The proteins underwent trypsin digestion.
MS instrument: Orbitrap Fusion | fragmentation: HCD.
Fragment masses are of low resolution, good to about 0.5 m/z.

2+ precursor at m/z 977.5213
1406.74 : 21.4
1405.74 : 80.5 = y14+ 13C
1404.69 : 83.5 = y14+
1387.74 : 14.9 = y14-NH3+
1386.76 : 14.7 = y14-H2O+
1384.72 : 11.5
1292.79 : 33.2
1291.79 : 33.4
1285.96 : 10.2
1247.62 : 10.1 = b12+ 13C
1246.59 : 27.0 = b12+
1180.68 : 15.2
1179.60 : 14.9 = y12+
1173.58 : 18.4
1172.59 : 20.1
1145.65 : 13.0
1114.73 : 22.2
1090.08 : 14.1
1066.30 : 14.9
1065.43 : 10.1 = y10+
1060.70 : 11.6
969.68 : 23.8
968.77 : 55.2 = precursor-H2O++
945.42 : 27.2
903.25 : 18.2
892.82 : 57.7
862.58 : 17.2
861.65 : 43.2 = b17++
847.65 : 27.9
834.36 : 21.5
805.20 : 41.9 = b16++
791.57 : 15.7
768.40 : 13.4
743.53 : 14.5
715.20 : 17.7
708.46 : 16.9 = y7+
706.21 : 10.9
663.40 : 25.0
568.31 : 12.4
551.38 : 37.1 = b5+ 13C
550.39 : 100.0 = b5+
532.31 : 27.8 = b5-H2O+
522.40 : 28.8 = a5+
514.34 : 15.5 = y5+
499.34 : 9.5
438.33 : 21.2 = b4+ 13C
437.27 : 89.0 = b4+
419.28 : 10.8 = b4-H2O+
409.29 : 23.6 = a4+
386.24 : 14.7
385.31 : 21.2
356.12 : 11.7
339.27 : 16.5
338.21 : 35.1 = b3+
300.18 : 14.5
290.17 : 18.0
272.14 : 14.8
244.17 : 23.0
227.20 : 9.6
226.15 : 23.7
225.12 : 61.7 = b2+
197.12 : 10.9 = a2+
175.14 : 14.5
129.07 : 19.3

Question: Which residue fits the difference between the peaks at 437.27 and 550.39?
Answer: The step is 113.12; leucine or isoleucine (L/I) has residue mass 113.08 and matches it.

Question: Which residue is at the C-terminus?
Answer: Leucine or isoleucine (L/I)

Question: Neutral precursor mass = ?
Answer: Using (m/z − 1.00728) × 2, the mass is 1953.028 Da.

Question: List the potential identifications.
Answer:
#1 HSLVLPQGGVEEHGPAITL, secure